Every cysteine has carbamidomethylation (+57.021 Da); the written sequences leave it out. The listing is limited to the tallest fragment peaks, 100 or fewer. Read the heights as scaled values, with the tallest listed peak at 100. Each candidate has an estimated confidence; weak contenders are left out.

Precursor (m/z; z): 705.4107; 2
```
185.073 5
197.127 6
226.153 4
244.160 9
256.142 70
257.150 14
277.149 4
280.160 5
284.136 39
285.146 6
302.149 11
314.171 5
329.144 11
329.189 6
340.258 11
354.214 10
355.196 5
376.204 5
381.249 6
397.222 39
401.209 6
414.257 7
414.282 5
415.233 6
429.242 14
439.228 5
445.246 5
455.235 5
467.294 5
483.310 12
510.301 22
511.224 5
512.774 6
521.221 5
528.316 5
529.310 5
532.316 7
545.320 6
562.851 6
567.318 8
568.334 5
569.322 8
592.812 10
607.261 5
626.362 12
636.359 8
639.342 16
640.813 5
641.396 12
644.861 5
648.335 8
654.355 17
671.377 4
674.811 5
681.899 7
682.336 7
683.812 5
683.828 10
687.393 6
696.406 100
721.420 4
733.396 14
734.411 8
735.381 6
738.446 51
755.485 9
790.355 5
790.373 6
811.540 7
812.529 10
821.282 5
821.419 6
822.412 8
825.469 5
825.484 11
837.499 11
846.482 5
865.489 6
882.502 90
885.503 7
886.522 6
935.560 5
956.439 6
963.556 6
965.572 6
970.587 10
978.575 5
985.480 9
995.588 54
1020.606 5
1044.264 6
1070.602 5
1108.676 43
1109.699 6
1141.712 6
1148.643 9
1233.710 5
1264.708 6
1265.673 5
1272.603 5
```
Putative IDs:
1) W(ox)VLIGSPLVGQPK (leaning)
Assigned peaks: 429.242 y4, 641.396 y6, 738.446 y7, 825.484 y8, 995.588 y10, 1108.676 y11, 302.149 b2, 415.233 b3, 528.316 b4, 882.502 b8, 226.153 y2-H2O, 354.214 y3-H2O, 355.196 y3-NH3, 721.420 y7-NH3, 865.489 y9-NH3, 978.575 y10-NH3, 284.136 b2-H2O, 397.222 b3-H2O, 510.301 b4-H2O, 567.318 b5-H2O, 654.355 b6-H2O, 963.556 b9-H2O, 1148.643 b11-H2O, 696.406 prec-H2O++

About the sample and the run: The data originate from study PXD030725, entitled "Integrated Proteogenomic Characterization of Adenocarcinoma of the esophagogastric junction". Sample: Homo sapiens. Recorded for this sample: material: esophagogastric junction tissue. The enzyme used for digestion was trypsin. Acquisition was done on autoflex.